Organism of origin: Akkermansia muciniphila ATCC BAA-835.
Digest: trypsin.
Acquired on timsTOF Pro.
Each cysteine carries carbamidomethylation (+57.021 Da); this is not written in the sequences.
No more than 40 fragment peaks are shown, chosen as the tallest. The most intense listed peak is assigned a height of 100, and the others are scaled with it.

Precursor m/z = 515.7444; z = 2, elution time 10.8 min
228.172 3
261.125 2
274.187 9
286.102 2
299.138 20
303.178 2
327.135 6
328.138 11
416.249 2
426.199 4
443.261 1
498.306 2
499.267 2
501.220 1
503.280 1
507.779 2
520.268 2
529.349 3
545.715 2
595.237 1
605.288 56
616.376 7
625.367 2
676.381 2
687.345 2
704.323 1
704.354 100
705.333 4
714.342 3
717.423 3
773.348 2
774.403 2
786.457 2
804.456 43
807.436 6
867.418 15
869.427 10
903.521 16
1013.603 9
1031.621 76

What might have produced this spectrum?
YYVSEDVR, probability 99%

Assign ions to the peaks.
274.19: y(2) +VR, 605.29: y(5) +SED, 704.35: y(6) +V, 867.42: y(7) +Y, 327.14: b(2) +YY, 426.20: b(3) +V, 299.14: a(2)